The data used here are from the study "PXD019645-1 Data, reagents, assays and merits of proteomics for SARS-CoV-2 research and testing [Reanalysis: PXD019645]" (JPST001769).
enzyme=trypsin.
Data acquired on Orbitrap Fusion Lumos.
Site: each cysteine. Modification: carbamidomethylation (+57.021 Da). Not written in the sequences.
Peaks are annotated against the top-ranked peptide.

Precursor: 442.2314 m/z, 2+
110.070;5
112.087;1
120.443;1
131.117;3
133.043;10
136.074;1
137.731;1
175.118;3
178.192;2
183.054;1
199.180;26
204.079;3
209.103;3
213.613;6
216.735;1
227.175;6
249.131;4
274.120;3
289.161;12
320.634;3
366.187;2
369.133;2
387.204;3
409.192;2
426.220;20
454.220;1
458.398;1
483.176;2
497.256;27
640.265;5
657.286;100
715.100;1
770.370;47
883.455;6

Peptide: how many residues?
Its length is 8 residues.

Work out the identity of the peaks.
[(175.118, "y1+ +R"), (289.161, "y3+ +GG"), (426.220, "y4+ +H"), (213.613, "y4++"), (497.256, "y5+ +A"), (249.131, "y5++"), (657.286, "y6+ +C"), (770.370, "y7+ +L"), (227.175, "b2+ +IL"), (387.204, "b3+ +C"), (409.192, "y4-NH3+"), (640.265, "y6-NH3+"), (320.634, "y6-NH3++"), (199.180, "a2+"), (883.455, "prec+"), (209.103, "int(AH)"), (274.120, "int(LC)"), (369.133, "int(CAH)"), (110.070, "Imm-H"), (112.087, "Imm-R-NH3"), (133.043, "Imm-C(cam)")]

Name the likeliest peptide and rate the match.
1. ILCAHGGR (confidence 0.99)

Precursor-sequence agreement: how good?
Calculation gives m/z 442.2320, hence an error of -1.3 ppm.